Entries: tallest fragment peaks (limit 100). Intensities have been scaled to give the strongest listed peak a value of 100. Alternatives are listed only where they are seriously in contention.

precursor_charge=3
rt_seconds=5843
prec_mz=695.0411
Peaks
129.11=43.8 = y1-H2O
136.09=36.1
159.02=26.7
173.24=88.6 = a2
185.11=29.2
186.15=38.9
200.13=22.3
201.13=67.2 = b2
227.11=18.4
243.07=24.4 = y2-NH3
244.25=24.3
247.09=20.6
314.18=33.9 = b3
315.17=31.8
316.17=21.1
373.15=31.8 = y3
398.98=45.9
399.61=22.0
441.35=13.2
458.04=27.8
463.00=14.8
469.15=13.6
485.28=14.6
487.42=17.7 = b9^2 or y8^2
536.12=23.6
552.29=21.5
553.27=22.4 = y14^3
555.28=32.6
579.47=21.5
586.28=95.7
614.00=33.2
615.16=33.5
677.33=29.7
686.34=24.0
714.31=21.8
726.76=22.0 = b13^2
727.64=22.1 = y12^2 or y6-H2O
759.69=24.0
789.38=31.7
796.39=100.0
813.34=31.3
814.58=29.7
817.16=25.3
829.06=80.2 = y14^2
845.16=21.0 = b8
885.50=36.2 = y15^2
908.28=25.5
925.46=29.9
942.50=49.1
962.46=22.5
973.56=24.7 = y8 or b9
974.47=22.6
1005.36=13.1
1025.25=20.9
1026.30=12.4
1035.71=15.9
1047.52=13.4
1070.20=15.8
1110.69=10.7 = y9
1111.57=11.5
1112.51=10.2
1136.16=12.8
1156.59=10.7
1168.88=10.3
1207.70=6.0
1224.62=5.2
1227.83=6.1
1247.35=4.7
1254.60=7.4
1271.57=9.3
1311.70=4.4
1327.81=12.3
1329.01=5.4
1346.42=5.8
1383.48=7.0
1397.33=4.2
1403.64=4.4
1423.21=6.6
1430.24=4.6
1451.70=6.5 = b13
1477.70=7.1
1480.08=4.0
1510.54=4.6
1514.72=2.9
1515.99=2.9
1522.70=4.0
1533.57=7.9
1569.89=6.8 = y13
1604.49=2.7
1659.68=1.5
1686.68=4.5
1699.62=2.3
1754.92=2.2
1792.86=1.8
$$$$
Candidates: {"SLLLSDESQHDLLMQLLK": "near certain"}
Formula: C91H155N23O30S
Calculated mass: 2082.1031 Da
Error: -0.8 ppm
Explained intensity: 28%
Backbone bonds with an ion: 8 of 17
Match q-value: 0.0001

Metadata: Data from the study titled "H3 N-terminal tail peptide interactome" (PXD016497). Taxon: Xenopus laevis. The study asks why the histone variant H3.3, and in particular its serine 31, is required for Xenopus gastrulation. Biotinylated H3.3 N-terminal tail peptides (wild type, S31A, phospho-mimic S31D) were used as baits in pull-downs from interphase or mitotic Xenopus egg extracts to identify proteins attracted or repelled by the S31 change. Conditions of this sample: material: egg extract; extract: biotinylated H3.3 N-terminal tail peptide pull-down, streptavidin beads. Proteins were proteolysed with trypsin. The peptide ions were fragmented by HCD; the mass spectrometer was Orbitrap Fusion. Fragment tolerance: 0.5 m/z.